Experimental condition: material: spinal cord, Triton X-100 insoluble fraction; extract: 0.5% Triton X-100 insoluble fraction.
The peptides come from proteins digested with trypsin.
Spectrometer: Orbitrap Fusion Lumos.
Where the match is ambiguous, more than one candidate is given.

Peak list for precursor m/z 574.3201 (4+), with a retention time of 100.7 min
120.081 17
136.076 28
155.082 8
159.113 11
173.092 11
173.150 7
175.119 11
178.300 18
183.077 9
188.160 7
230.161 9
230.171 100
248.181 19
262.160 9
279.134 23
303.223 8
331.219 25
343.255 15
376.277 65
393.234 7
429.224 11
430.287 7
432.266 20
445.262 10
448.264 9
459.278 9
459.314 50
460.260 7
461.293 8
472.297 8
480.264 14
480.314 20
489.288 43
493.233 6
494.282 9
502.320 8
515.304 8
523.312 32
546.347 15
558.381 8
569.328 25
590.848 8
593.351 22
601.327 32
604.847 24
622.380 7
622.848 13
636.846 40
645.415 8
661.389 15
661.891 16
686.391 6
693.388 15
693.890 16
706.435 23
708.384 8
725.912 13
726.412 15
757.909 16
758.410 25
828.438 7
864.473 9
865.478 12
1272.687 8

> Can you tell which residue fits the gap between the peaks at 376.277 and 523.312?
The separation is 147.035, consistent with methionine (M) with oxidation at residue mass 147.035.

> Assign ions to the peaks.
whole tag at 230.17 | y1 at 376.28 | y2-CH4SO at 459.31 | b9(2+) at 636.85 | b8(2+) at 601.33 | y2 at 523.31 | b1 at 331.22 | b11(2+) 13C at 758.41 | b11(2+) at 757.91 | b10(2+) 13C at 693.89 | b10(2+) at 693.39 | b6(2+) at 480.26 | y2-CH4SO(2+) at 230.16 | y2(2+) at 262.16 | y3-CH4SO at 558.38 | b9 at 1272.69 | y4-CH4SO at 645.42 | a1 at 303.22 | y3 at 622.38 | b13-NH3(2+) at 828.44

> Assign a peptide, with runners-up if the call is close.
1. (+229.16)-TIRPM(+15.99)DIEAIEASVM(+15.99)K(+229.16) | near certain, 99%

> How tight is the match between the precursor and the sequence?
Theoretical m/z 574.3180; mass error +3.7 ppm.

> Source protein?
Pyruvate dehydrogenase E1 component subunit beta, mitochondrial (Pdhb, Q9D051), residues 270 to 285.

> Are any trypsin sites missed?
No, none.

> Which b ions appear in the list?
b1, b6, b8, b9, b10 and b11.